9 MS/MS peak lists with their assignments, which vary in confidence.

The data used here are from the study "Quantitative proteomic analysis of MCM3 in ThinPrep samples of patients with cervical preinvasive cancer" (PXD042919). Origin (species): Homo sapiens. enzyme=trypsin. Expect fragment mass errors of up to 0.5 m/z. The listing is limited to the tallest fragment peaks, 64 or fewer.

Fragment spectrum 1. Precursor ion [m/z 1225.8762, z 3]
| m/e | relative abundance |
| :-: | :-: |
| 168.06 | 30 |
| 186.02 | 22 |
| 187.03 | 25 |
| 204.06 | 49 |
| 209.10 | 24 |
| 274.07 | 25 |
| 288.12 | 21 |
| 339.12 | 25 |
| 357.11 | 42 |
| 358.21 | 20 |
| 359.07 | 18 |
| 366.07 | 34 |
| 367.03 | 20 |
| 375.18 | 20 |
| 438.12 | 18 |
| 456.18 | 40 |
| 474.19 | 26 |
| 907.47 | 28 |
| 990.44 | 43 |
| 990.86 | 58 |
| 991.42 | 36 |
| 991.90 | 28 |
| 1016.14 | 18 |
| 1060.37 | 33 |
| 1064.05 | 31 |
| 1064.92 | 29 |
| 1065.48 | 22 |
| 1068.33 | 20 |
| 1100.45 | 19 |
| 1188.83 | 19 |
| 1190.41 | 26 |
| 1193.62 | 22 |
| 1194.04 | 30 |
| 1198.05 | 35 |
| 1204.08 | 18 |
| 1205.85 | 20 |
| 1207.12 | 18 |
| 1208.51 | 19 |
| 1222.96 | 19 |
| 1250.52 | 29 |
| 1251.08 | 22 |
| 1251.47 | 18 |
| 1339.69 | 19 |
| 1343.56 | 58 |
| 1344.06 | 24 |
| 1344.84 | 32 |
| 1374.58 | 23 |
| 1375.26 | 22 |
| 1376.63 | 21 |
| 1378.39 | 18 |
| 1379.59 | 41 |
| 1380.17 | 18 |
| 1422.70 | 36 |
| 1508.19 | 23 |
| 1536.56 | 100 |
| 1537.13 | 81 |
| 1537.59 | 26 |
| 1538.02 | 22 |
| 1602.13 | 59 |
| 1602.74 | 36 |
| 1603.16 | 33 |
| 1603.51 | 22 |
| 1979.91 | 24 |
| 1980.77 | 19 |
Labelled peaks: y9 at 1060.37; y12 at 1374.58; y17 at 1979.91; y17++ at 990.86; y18++ at 1064.05; y20++ at 1194.04; y21++ at 1250.52; y23++ at 1343.56; y24++ at 1378.39; y27++ at 1508.19; y28++ at 1536.56; y29++ at 1602.13; y29+++ at 1068.33; b2 at 187.03; b3 at 274.07; b4 at 375.18; b5 at 474.19; b4-H2O at 357.11; b5-H2O at 456.18; y17 13C at 1980.77
Likeliest peptide: ADSTVMGGNSAGELC(cam)VFPFTFLGKEYSTC(cam)TSEGR (confidence 0.90)
Mods: carbamidomethylation on C15 and carbamidomethylation on C29 | Chemical formula: C157H239N41O55S3 | Protein match: Matrix metalloproteinase-9 (MMP9, P14780) | Protein positions: 333-366 | Organism: Homo sapiens

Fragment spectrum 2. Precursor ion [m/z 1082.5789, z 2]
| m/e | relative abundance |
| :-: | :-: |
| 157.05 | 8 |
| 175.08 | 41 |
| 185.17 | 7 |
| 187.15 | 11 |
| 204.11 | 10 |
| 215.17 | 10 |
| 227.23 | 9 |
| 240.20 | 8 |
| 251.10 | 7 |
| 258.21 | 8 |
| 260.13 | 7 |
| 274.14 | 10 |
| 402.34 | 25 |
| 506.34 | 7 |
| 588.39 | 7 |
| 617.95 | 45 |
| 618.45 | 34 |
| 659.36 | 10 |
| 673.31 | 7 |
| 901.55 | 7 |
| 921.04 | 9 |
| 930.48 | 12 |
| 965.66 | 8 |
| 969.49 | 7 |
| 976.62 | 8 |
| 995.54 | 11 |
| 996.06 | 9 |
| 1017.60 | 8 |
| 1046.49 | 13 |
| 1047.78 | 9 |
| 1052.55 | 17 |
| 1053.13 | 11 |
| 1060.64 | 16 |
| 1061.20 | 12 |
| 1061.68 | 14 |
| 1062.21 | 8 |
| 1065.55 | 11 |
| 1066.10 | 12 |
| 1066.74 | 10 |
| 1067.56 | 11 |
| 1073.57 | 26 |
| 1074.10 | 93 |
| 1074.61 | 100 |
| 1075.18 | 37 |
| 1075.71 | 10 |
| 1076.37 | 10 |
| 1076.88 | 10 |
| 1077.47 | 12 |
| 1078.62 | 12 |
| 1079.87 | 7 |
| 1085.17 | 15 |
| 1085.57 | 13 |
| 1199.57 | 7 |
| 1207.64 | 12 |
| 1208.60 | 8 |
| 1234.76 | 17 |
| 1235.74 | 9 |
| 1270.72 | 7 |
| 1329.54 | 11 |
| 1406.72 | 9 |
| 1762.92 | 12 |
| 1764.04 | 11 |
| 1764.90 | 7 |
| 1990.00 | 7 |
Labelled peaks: y1 at 175.08; y2 at 274.14; y3 at 402.34; y8 at 965.66; y9 at 1078.62; y10 at 1234.76; y10++ at 617.95; b2 at 215.17; b5 at 588.39; b8 at 930.48; b10 at 1199.57; b11 at 1270.72; b15 at 1762.92; b17 at 1990.00; b17++ at 995.54; y1-H2O at 157.05; y9-H2O at 1060.64; a2 at 187.15; a6 at 673.31; parent-H2O++ at 1073.57; y10 13C at 1235.74; b15 13C at 1764.04
Likeliest peptide: ITMQNLNDRLASYLEKVR (confidence 0.99)
Mods: none | Chemical formula: C93H158N28O29S | Protein match: Keratin, type I cytoskeletal 13 (KRT13, P13646) | Protein positions: 106-123 | Organism: Homo sapiens

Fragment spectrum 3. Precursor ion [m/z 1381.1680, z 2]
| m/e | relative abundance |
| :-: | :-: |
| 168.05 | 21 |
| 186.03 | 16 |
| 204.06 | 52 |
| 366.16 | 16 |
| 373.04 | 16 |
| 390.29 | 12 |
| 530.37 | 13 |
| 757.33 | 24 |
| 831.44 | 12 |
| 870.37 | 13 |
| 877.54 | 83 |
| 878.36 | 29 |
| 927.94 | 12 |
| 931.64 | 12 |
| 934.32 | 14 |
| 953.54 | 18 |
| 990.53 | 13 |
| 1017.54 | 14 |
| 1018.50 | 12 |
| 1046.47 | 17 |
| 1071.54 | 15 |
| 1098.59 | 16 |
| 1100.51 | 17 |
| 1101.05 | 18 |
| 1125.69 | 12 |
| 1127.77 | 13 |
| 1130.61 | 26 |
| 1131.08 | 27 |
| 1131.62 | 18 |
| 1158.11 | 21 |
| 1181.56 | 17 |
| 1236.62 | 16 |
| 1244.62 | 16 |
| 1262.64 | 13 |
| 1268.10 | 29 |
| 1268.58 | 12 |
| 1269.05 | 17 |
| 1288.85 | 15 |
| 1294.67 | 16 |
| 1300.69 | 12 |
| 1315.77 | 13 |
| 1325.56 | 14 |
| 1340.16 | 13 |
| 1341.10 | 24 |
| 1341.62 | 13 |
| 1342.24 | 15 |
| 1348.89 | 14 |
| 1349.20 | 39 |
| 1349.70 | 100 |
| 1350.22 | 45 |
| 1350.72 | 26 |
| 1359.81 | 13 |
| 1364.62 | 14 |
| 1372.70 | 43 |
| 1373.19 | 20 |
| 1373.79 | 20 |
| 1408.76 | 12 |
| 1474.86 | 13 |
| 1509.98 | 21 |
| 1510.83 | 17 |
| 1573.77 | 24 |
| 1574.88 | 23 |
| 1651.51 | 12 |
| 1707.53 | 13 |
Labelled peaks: y8 at 1017.54; y9 at 1130.61; y10 at 1244.62; y13 at 1573.77; y22++ at 1268.10; y11-NH3 at 1341.62; b7-NH3 at 757.33; b10-H2O at 1071.54; y7 or b8-NH3 at 870.37; y13 13C at 1574.88
Likeliest peptide: IIC(cam)DNTGITTVSKNNIFM(ox)SNSYPR (confidence 0.90)
Mods: carbamidomethylation on C3 and oxidation on M18 | Chemical formula: C117H189N33O40S2 | Protein match: Myeloperoxidase (MPO, P05164) | Protein positions: 702-725 | Organism: Homo sapiens

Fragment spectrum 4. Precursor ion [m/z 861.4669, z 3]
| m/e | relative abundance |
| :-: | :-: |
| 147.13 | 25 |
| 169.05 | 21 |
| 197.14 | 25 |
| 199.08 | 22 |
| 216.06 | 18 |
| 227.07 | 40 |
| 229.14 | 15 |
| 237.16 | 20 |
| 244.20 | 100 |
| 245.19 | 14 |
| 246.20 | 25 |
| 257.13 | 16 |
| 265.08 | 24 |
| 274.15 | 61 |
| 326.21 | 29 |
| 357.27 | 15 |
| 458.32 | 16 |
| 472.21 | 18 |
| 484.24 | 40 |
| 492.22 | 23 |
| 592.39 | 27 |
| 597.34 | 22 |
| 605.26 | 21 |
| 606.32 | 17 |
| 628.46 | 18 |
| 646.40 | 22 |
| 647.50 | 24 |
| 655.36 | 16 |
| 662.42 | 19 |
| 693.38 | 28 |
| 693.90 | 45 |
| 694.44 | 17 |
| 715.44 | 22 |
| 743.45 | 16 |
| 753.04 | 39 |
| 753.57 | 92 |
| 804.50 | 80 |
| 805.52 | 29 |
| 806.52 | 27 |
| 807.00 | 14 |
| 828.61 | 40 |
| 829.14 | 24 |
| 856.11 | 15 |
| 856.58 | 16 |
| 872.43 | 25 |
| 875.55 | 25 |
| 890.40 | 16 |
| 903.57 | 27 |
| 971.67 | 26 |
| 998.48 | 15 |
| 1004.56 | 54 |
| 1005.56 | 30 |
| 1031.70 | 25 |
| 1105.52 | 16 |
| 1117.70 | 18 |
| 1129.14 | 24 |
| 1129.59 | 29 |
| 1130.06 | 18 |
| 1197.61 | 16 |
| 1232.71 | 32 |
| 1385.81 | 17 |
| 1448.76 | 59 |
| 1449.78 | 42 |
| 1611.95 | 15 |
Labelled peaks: y1 at 147.13; y5 at 592.39; y7 at 804.50; y8 at 903.57; y9 at 1031.70; y13 at 1385.81; y13++ at 693.38; y15 at 1611.95; y16++ at 856.11; y21++ at 1129.59; y21+++ at 753.57; y23+++ at 828.61; b2 at 197.14; b3 at 326.21; b8 at 872.43; b9 at 971.67; b11 at 1197.61; b17++ at 890.40; y7 13C at 805.52
Likeliest peptide: VPEPGYTKVPEPGSIKVPDQGFIK (confidence 0.90)
Mods: none | Chemical formula: C120H188N28O35 | Protein match: Small proline-rich protein 3 (SPRR3, Q9UBC9) | Protein positions: 101-124 | Organism: Homo sapiens

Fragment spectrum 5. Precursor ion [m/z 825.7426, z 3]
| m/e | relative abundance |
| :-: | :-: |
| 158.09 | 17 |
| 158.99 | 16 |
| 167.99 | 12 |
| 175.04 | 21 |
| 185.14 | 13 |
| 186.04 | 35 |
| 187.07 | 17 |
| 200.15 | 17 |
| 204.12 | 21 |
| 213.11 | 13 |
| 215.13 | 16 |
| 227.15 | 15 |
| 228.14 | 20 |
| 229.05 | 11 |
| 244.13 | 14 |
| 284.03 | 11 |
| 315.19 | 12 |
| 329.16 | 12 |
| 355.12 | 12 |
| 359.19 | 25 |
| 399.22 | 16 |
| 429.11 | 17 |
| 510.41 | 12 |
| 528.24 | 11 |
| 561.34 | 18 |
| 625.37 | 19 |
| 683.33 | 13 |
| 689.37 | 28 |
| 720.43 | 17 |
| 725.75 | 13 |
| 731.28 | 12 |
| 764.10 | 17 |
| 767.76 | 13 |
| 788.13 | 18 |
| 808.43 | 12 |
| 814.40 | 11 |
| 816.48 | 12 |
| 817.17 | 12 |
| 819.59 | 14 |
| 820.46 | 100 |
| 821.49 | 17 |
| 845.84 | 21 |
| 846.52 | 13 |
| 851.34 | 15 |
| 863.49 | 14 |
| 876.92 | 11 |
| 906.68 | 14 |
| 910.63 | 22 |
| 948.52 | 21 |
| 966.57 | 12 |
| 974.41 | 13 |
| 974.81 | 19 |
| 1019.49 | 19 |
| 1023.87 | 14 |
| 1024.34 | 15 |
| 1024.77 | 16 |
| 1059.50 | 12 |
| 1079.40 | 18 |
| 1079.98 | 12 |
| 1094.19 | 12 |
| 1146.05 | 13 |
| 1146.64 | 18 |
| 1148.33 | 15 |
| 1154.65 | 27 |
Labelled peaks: y1 at 175.04; y3 at 359.19; y5 at 561.34; y6 at 689.37; y7 at 820.46; y8 at 948.52; y9 at 1019.49; y9++ at 510.41; y11++ at 625.37; y15++ at 845.84; y17++ at 974.41; y18++ at 1024.34; y20++ at 1146.05; b2 at 186.04; b4 at 429.11; b5 at 528.24; y2-H2O at 228.14; b3-NH3 at 284.03; a2 or y1-NH3 at 158.09; y12++ or y18+++ at 683.33; y7 13C at 821.49
Likeliest peptide: NADQVEKNIVDTEAKMQSDLAR (confidence 0.99)
Mods: none | Chemical formula: C101H171N31O39S | Protein match: Periplakin (PPL, O60437) | Protein positions: 37-58 | Organism: Homo sapiens

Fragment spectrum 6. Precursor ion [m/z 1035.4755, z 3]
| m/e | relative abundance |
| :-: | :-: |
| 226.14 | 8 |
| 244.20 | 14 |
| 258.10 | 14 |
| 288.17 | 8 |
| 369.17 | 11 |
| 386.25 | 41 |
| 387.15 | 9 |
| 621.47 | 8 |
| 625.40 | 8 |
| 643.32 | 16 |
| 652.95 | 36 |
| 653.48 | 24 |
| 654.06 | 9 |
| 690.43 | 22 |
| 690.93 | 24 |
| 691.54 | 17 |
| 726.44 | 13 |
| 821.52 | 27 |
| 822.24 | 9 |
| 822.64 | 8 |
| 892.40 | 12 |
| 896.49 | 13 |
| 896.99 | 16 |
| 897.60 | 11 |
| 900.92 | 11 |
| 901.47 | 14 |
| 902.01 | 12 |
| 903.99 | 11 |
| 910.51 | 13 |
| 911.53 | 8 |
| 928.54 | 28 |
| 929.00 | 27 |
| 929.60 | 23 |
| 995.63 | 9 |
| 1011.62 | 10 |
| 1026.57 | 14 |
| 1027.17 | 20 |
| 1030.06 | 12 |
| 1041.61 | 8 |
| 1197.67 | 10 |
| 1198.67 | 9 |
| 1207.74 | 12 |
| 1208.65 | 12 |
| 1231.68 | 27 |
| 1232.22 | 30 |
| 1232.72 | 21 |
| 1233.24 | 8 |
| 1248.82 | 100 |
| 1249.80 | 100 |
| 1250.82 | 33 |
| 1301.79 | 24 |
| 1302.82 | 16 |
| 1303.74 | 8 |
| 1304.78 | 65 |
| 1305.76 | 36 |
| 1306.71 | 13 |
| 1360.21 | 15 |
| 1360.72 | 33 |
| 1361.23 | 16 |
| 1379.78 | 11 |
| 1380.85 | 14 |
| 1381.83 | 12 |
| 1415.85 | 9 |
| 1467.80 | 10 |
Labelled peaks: y2 at 244.20; y6 at 726.44; y8 at 910.51; y9 at 1011.62; y11 at 1207.74; y12 at 1304.78; y12++ at 652.95; y13 at 1467.80; y21++ at 1231.68; y23++ at 1360.21; b2 at 258.10; b3 at 386.25; b5 at 643.32; b14++ at 900.92; y2-H2O at 226.14; b3-NH3 at 369.17; b3 13C at 387.15; y8 13C at 911.53; y12 13C at 1305.76
Likeliest peptide: C(cam)PQPC(cam)PPQQC(cam)QQKYPPVTPSPPC(cam)QPK (confidence 0.90)
Mods: carbamidomethylation on C1, carbamidomethylation on C5, carbamidomethylation on C10 and carbamidomethylation on C23 | Chemical formula: C133H206N38O40S4

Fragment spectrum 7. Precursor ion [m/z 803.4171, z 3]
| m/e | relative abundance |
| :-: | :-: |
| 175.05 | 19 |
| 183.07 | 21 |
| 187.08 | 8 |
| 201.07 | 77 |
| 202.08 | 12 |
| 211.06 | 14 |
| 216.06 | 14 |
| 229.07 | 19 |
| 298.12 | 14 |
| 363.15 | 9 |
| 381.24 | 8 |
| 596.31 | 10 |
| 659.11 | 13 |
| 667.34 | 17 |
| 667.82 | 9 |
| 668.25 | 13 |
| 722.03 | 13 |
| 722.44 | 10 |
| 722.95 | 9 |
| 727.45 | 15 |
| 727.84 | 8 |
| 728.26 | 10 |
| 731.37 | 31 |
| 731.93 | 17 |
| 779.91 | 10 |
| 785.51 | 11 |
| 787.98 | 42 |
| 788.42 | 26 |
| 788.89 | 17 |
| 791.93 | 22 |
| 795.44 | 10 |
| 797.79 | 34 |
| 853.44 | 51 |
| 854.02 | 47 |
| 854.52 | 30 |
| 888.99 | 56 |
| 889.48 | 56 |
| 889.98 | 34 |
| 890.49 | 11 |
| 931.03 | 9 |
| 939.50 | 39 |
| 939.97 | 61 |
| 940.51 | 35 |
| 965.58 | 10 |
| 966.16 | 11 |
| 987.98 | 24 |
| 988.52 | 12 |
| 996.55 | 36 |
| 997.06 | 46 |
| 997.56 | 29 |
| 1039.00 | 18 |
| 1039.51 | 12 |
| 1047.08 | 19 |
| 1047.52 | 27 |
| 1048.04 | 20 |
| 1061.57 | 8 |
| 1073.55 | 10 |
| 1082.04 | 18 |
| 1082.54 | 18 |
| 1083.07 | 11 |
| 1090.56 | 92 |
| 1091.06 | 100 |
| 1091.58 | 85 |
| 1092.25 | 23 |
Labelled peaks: y1 at 175.05; y11++ at 667.34; y12++ at 731.37; y13++ at 787.98; y14++ at 853.44; y15++ at 888.99; y16++ at 939.97; y17++ at 996.55; y18++ at 1047.08; y19++ at 1091.06; b2 at 229.07; b19++ at 1039.51; b2-H2O at 211.06; b3-H2O at 298.12; a2 at 201.07; parent-H2O+++ at 797.79
Likeliest peptide: EVSTNTAMIQTSKTEITELRR (confidence 0.99)
Mods: none | Chemical formula: C99H174N30O37S | Protein match: Keratin, type I cytoskeletal 13 (KRT13, P13646) | Protein positions: 306-326 | Organism: Homo sapiens

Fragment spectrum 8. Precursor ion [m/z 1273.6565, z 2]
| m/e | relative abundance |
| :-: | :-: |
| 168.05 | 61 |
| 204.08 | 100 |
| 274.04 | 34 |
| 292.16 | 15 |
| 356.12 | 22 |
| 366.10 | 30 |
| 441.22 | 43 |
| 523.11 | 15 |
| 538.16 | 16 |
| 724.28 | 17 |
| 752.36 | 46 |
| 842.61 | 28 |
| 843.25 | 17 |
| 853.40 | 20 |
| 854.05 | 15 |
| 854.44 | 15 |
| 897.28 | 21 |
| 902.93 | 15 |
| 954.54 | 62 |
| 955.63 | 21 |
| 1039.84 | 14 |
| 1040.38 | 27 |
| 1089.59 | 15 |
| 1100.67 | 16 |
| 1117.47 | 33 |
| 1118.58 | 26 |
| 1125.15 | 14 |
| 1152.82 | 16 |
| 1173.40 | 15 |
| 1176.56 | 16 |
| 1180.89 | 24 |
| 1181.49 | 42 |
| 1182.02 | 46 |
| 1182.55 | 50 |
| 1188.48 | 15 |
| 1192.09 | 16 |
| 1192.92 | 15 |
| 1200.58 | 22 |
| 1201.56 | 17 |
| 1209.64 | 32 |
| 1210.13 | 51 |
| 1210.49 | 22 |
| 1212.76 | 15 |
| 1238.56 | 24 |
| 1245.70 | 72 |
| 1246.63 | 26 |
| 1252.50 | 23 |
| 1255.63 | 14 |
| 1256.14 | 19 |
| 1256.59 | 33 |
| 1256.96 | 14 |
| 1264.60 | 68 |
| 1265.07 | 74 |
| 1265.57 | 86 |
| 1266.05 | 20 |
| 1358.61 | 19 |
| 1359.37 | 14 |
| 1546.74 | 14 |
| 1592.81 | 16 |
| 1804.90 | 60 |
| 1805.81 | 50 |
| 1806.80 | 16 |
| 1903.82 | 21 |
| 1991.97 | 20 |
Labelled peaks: y7 at 752.36; y8 at 853.40; y9 at 954.54; y10 at 1117.47; y11 at 1245.70; y12 at 1358.61; y14 at 1546.74; y18 at 1804.90; y18++ at 902.93; y19 at 1903.82; y21++ at 1039.84; y25++ at 1182.02; y26++ at 1238.56; b5 at 356.12; b15 at 1188.48; b18 at 1592.81; b26++ at 1200.58; b7-H2O at 538.16; b9-H2O at 724.28; a6 at 441.22; parent-H2O++ at 1265.07; parent-NH3++ at 1265.57; y9 13C at 955.63; y10 13C at 1118.58; y11 13C at 1246.63; y18 13C at 1805.81
Likeliest peptide: AIGGGLSSVGGGSSTIKYTTTSSSSRK (confidence 0.99)
Mods: none | Chemical formula: C105H180N32O41

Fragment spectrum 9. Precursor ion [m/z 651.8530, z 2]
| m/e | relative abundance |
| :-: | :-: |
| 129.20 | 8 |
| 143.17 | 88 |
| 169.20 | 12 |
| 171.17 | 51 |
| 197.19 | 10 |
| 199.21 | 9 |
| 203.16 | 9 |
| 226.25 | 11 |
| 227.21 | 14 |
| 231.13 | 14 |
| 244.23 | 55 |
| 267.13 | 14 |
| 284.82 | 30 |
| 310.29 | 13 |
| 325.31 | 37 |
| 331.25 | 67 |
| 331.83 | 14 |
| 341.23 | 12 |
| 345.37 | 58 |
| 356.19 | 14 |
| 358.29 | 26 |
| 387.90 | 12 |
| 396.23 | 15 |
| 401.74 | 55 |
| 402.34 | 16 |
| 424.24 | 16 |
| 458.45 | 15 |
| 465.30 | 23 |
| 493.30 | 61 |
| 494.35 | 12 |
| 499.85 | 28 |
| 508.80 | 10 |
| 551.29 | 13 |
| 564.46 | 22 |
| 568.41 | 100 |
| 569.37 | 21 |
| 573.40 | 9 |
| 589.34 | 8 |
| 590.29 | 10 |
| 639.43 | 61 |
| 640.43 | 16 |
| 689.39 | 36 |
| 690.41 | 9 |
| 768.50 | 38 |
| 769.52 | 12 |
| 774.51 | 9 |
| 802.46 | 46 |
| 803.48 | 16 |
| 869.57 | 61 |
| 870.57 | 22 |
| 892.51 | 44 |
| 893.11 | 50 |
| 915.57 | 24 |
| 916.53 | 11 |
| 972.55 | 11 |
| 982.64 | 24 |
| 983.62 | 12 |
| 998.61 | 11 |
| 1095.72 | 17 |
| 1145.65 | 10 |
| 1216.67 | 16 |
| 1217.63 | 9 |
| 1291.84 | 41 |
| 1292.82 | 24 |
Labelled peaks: y2 at 331.25; b2 at 143.17; b5 at 356.19; b12 at 915.57; b13 at 972.55; y5-NH3 at 589.34; b4-H2O at 267.13; b8-H2O at 551.29; b12 13C at 916.53
Likeliest peptide: AAAAAAAAGAFAGRR (confidence 0.45)